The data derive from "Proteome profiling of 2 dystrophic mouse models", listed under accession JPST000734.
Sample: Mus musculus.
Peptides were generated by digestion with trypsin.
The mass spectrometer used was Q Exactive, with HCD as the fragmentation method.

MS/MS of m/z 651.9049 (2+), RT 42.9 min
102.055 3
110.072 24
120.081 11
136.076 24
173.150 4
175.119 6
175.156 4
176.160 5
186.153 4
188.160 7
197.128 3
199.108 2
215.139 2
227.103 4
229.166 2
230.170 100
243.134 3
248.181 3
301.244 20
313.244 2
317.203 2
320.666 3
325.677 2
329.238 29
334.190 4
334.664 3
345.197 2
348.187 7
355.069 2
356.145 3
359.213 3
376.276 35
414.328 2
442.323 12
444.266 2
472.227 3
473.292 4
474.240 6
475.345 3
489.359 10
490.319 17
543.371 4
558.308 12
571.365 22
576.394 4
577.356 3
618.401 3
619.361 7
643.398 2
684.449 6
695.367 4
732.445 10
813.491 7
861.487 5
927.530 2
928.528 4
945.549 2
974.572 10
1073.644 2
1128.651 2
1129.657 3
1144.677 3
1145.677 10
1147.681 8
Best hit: [+229.1629]-VLELENK[+229.1629]
Posterior probability: 0.99
Elemental formula: C53[13C]8H105N11[15N]2O17
Mass error: -0.6 ppm
Intensity explained: 57%
Backbone bonds with an ion: 6 of 6
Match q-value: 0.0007
From protein: GRIP and coiled-coil domain-containing protein 2 (Gcc2, Q8CHG3)
Residues: 799-805
Species: Mus musculus
Interpreted peaks:
  230.17 whole tag
  376.28 y1+
  329.24 b1+
  571.37 b3+
  301.24 a1+
  490.32 y2+
  442.32 b2+
  974.57 y6+
  732.45 y4+
  813.49 b5+
  619.36 y3+
  684.45 b4+
  861.49 y5+
  473.29 y2-NH3+
  543.37 a3+
  102.06 imm E
  927.53 b6+
  643.40 precursor-NH3++
  414.33 a2+